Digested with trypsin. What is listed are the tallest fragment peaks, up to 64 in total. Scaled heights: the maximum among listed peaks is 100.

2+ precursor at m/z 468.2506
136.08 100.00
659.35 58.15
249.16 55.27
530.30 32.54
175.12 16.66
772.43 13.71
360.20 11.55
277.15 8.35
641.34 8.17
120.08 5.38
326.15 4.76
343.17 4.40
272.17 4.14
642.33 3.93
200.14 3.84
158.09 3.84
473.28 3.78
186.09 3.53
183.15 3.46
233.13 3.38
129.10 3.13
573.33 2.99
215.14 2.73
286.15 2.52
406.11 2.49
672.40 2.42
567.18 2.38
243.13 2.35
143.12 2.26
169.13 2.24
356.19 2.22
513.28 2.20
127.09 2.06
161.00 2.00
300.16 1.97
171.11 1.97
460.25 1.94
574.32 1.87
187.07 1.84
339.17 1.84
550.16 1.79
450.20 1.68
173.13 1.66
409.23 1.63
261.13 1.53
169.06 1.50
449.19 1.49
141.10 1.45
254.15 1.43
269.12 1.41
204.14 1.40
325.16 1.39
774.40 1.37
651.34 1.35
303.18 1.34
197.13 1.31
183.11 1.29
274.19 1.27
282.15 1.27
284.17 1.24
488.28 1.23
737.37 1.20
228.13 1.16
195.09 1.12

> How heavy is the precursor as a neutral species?
934.487 Da = 2 × (m/z − 1.00728).

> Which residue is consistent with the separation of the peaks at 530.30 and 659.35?
Between the peaks lies a gap of 129.05, matching glutamate (E), for which the residue mass is 129.04.

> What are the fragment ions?
136.08 imm(Y), 143.12 GL-28 internal, 158.09 y1-17, 169.06 EG-18 internal, 171.11 GL internal, 175.12 y1, 186.09 GQ internal, 187.07 EG internal, 215.14 LE-28 internal, 228.13 GLG internal, 243.13 LE internal, 249.16 a2, 277.15 b2, 282.15 LEG-18 internal, 286.15 y2-17, 300.16 LEG internal, 303.18 y2, 343.17 y3-17, 356.19 GLGQ internal, 360.20 y3, 473.28 y4, 513.28 y5-17, 530.30 y5, 641.34 y6-18, 642.33 y6-17, 659.35 y6, 772.43 y7

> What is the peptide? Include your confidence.
- YLEGLGQR [very strong]

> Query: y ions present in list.
y1, y2, y3, y4, y5, y6 and y7.